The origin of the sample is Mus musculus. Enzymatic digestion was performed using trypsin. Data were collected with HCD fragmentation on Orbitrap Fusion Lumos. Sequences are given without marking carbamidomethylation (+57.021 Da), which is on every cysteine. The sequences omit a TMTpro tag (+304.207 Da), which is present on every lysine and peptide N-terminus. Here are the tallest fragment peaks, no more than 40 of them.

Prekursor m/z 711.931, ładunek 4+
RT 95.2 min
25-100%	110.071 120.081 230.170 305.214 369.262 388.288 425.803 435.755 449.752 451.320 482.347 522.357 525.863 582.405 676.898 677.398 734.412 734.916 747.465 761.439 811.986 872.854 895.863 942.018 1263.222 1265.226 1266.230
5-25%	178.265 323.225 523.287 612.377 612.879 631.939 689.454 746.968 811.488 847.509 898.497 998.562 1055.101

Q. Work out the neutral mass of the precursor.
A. The value is 2843.695 Da, the product of (m/z − 1.00728) and 4.

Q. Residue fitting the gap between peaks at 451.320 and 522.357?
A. The gap equals 71.037 and corresponds to alanine (A), which has a residue mass of 71.037.

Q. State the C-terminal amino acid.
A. K, that is, lysine.

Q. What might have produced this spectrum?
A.
1) KLLSLVDDEAFIRDVAK - 99%

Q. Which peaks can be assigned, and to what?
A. 120.081 imm F, 305.214 tag ion, 369.262 b1++, 425.803 b2++, 451.320 y1, 482.347 b3++, 522.357 y2, 525.863 b4++, 582.405 b5++, 612.377 y8++, 612.879 y8++ M+1, 631.939 b6++, 676.898 y9++, 677.398 y9++ M+1, 689.454 b7++, 734.412 y10++, 746.968 b8++, 747.465 b8++ M+1, 811.488 b9++, 811.986 b9++ M+1

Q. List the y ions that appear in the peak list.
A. y1, y2, y8, y9 and y10.